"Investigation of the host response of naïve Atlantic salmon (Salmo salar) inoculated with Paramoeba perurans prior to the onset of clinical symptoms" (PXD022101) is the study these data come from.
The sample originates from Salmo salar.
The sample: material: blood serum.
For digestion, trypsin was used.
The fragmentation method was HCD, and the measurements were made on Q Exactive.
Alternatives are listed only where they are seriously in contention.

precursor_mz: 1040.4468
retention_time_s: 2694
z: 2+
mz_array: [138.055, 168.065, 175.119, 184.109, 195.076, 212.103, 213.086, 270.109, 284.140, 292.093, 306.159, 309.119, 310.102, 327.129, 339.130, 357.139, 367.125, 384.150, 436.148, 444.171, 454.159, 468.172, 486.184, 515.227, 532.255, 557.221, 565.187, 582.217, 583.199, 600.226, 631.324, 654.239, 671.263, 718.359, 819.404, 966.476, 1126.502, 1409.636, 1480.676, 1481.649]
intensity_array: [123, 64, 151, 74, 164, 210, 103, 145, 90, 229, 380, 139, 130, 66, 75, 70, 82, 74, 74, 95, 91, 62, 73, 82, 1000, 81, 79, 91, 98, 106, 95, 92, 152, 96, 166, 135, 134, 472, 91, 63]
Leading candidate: NPDGSEAPWC[+57.0215]FTSVPEMR - secure, 99%
Molecular formula: C89H130N24O30S2; Precursor error: -1.7 ppm; Explained intensity: 87%; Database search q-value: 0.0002; Neutral mass: 2078.879 Da
Assignments:
y1: 175.119
y2: 306.159
y4: 532.255
y5: 631.324
y6: 718.359
y7: 819.404
y8: 966.476
y9: 1126.502
y11: 1409.636
y12: 1480.676
b2: 212.103
b3: 327.129
b4: 384.150
b6: 600.226
b7: 671.263
y4-NH3: 515.227
b2-NH3: 195.076
b3-H2O: 309.119
b3-NH3: 310.102
b4-NH3: 367.125
b5-NH3: 454.159
b6-H2O: 582.217
b6-NH3: 583.199
b7-NH3: 654.239
a2: 184.109
int(PD): 213.086
int(PDG): 270.109
int(PW): 284.140
int(PDGS): 357.139
int(PWC[+57.0215]): 444.171
int(PDGSE): 486.184
int(PDGSEA): 557.221